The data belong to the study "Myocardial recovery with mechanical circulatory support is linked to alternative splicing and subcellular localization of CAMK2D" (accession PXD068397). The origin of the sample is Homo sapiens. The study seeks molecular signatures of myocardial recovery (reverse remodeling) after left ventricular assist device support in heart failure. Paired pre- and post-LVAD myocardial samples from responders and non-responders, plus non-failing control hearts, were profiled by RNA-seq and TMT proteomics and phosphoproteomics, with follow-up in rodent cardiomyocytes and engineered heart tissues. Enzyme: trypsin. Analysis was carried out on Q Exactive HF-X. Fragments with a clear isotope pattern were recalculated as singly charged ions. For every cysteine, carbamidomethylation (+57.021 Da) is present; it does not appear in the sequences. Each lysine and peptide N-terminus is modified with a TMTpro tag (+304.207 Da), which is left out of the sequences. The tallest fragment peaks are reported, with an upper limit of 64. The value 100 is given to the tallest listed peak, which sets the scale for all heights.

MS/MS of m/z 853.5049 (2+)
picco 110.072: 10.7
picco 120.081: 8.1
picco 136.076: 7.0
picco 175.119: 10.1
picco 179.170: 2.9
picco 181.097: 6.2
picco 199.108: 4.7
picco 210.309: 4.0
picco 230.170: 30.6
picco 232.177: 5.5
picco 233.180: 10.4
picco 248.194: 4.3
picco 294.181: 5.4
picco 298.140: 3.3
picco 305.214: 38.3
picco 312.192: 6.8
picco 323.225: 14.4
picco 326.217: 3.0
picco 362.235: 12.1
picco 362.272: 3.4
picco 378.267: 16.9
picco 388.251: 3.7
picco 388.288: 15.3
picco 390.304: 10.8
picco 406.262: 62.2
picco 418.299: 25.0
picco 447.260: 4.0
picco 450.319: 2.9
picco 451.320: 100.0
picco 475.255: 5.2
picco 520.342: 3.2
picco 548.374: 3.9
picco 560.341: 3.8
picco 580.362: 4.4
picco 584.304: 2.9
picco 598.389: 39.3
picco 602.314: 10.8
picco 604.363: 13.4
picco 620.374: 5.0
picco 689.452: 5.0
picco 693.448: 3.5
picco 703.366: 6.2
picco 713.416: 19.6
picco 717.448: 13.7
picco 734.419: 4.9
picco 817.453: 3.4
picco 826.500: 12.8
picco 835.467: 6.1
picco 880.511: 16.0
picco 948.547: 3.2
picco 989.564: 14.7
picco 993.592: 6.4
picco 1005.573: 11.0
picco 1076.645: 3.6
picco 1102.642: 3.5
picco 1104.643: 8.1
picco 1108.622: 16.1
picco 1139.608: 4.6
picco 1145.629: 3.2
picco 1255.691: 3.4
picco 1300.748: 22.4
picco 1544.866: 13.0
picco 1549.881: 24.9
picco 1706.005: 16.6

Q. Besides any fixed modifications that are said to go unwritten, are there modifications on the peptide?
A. No modification to report.

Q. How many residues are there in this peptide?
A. Its length is 9 residues.

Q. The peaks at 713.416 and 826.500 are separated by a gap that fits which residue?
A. Observed difference: 113.084. Matching residue: leucine or isoleucine (L/I). Residue mass: 113.084.

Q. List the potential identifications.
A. {"TPTLYLDFK": "99%"}

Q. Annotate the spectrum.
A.
imm. F 120.081
imm. Y 136.076
int(PT-18) 181.097
int(PT) 199.108
int(PTL-18) 294.181
intact tag 305.214
int(PTL) 312.192
a1 378.267
b1 406.262
y1 451.320
int(PTLY) 475.255
y2 598.389
b3 604.363
a4 689.452
int(PTLYLD) 703.366
y3 713.416
b4 717.448
y4 826.500
b5 880.511
y5 989.564
b6 993.592
y6 1102.642
b7 1108.622
b8 1255.691
y8 1300.748
prec 1706.005

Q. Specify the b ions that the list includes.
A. b1, b3, b4, b5, b6, b7 and b8.

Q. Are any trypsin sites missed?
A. Zero.